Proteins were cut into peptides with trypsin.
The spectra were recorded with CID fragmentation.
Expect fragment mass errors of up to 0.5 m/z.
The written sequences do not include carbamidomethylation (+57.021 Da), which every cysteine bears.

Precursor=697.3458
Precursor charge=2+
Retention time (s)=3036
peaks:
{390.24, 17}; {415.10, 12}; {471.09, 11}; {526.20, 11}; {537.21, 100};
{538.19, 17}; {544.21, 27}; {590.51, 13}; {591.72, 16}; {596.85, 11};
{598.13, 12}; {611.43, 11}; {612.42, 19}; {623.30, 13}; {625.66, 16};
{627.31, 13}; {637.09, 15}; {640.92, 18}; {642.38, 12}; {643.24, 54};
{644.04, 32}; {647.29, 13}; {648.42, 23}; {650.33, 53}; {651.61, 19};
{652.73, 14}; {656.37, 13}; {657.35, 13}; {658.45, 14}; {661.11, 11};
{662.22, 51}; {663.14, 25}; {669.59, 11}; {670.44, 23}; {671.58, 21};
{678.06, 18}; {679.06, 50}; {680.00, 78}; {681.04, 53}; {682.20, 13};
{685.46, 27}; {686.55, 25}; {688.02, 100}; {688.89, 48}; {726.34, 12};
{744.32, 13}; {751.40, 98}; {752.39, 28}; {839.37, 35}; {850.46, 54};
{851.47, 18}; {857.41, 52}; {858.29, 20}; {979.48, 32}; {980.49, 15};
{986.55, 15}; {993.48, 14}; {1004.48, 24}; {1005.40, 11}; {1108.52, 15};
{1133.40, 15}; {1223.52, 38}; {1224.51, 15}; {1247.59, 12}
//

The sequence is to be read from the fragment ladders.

A neutral mass of 1392.677 Da follows from the precursor at m/z 697.3458 with charge 2+.

The y-ion series, read from the C-terminus, with a start of 19.018 (water plus a proton):
y? 390.24: +371.22 = a gap that this step does not resolve
y? 537.21: +146.97 = F
y? 650.33: +113.12 = L/I
y? 751.40: +101.07 = T
y? 850.46: +99.06 = V
y? 979.48: +129.02 = E
y? 1108.52: +129.04 = E
y? 1223.52: +115.00 = D
The whole peptide (MH+) lies 170.16 above the last y ion, matching perhaps A + V, or G + L/I (order unknown)

The b series goes from the N-terminus, and its starting value is a proton (1.007):
b? 415.10: +414.09 = a gap that this step does not resolve
b? 544.21: +129.11 = E
b? 643.24: +99.03 = V
b? 744.32: +101.08 = T
b? 857.41: +113.09 = L/I
b? 1004.48: +147.07 = F
b? 1247.59: +243.11 = perhaps D + K/Q, or E + N, or G + W, or R + S (order unknown)
From the final b ion to the whole peptide (MH+ minus water): 128.08 = K/Q

Reading, N- to C-terminus: (170.16 Da)DEEVTLF(243.11 Da)(K/Q) (unresolved stretches are given as masses). Read L as L or I.

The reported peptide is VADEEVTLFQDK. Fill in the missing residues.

VA weighs 170.106, for the gap of 170.16.
QD weighs 243.086, for the gap of 243.11.
Its calculated mass is 1392.677 Da, and the precursor gives 1392.677.

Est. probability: 99%
Fragment ions:
ion	m/z
y3	390.24
b4	415.10
b5-H2O	526.20
y4	537.21
y4 isotope	538.19
b5	544.21
y10^2+	612.42
b6	643.24
y5	650.33
precursor-H2O^2+	688.02
b7-H2O	726.34
b7	744.32
y6	751.40
y6 isotope	752.39
b8-H2O	839.37
y7	850.46
y7 isotope	851.47
b8	857.41
b8 isotope	858.29
y8	979.48
y8 isotope	980.49
b9-H2O	986.55
b9	1004.48
b9 isotope	1005.40
y9	1108.52
y10	1223.52
y10 isotope	1224.51
b11	1247.59